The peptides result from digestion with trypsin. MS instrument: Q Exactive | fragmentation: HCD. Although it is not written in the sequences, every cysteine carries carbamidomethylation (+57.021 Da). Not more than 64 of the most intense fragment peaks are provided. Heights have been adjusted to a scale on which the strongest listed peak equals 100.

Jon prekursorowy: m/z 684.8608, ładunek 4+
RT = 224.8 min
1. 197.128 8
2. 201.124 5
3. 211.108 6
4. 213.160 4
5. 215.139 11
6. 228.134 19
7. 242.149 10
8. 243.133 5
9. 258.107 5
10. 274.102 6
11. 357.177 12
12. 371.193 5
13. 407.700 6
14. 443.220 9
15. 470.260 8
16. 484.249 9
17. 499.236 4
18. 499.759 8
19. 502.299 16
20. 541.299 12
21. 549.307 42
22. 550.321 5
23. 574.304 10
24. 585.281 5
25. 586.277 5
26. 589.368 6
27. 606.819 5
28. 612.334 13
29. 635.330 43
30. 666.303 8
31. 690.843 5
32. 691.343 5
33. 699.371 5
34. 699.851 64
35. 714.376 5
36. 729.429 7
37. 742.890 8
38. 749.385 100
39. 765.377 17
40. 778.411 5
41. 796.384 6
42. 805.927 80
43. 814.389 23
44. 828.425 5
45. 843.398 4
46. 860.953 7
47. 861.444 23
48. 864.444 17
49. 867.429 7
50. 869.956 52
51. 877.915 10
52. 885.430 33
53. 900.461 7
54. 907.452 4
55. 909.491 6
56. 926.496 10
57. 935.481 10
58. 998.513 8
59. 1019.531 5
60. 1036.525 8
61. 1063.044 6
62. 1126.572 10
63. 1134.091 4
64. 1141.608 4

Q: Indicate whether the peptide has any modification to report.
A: No, there is none to report.

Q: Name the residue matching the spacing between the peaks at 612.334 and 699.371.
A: With a residue mass of 87.032, serine (S) matches the gap of 87.037.

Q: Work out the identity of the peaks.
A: [(502.299, "y4"), (714.376, "y6 +PD"), (828.425, "y7 +N"), (549.307, "y9++ +LR"), (606.819, "y10++ +D"), (635.330, "y11++ +G"), (699.851, "y12++ +E"), (749.385, "y13++ +V"), (805.927, "y14++ +L"), (869.956, "y15++ +Q"), (926.496, "y16++ +L"), (1019.531, "y18++ +DA"), (1063.044, "y19++ +S"), (1134.091, "y21++ +AA"), (228.134, "b2 +VQ"), (357.177, "b3 +E"), (470.260, "b4 +L"), (541.299, "b5 +A"), (612.334, "b6 +A"), (699.371, "b7 +S"), (814.389, "b8 +D"), (885.430, "b9 +A"), (998.513, "b10 +L"), (1126.572, "b11 +Q"), (484.249, "y8-NH3++"), (690.843, "y12-H2O++"), (691.343, "y12-NH3++"), (860.953, "y15-H2O++"), (861.444, "y15-NH3++"), (211.108, "b2-NH3"), (796.384, "b8-H2O"), (213.160, "LV internal"), (215.139, "EL-CO internal"), (242.149, "LQ internal"), (243.133, "EL internal"), (258.107, "QE internal"), (274.102, "ASD internal"), (371.193, "QEL internal")]

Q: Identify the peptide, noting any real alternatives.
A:
  VQELAASDALQLVEGDLRNPDVLDR - firm, 99%
Likely co-fragmented peptide: VGQQAPDFTATAVVDQEFK, charge 3, m/z 684.34; its peaks: y6 765.377, b8 843.398, y7 864.444, y8 935.481, y9 1036.525